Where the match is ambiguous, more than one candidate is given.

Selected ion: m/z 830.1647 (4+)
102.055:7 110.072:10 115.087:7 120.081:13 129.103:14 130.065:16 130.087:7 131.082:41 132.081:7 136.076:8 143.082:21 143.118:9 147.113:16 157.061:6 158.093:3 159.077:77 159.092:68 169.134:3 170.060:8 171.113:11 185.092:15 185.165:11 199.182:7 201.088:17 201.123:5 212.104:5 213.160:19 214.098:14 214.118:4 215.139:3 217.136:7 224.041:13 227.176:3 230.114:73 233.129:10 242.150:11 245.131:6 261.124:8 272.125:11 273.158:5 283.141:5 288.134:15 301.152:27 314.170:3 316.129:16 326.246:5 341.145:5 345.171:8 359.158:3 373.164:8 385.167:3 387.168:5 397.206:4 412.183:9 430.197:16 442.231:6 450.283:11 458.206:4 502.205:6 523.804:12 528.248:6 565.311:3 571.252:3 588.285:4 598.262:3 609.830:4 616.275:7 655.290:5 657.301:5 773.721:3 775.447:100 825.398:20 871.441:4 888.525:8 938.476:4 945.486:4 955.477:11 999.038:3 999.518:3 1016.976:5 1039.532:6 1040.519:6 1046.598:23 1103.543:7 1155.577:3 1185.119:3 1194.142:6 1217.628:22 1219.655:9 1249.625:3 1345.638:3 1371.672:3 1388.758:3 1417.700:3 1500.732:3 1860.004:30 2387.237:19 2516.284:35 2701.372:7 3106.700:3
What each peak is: 147.113 = y1 | 450.283 = y3 | 565.311 = y4 | 775.447 = y6 | 888.525 = y7 | 1046.598 = y9 | 523.804 = y9^2+ | 609.830 = y11^2+ | 1388.758 = y13 | 1860.004 = y17 | 999.038 = y18^2+ | 2387.237 = y22 | 1194.142 = y22^2+ | 2516.284 = y23 | 159.077 = b2 | 230.114 = b3 | 301.152 = b4 | 430.197 = b5 | 616.275 = b6 | 129.103 = y1-18 | 130.087 = y1-17 | 1185.119 = y22-18^2+ | 1500.732 = y26-17^2+ | 212.104 = b3-18 | 283.141 = b4-18 | 412.183 = b5-18 | 598.262 = b6-18 | 131.082 = a2 | 273.158 = a4 | 115.087 = int AA-28 | 143.082 = int AA | 143.118 = int GI-28 | 171.113 = int GI | 201.088 = int AE | 214.118 = int AAA | 215.139 = int TL | 245.131 = int PF | 272.125 = int AAE | 288.134 = int EW-28 | 316.129 = int EW | 345.171 = int WW-28 | 373.164 = int WW | 387.168 = int AEW | 458.206 = int AAEW | 102.055 = E immonium | 110.072 = H immonium | 120.081 = F immonium | 159.092 = W immonium
Interpretation: SAAAEWWEGSFVHPFVQGIGDGTLPIDRFK
ID confidence: 99%
Modified residues: none | Calculated mass: 3316.6305 Da | Error: -0.3 ppm | Explained intensity: 69% | Backbone bonds with an ion: 17 of 29 | Taxon: Bacillus subtilis | Observed mass: 3316.630 Da | Order taken from the database: S1-A2, G9-V12, P14-Q17, G18-I19, G20-D21, G22-T23, P25-I26, R28-F29

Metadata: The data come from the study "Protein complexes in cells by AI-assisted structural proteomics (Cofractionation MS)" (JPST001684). Derived from Bacillus subtilis subsp. subtilis str. 168. The sample: strain: 168. The digesting enzyme was trypsin. Instrument used: Q Exactive.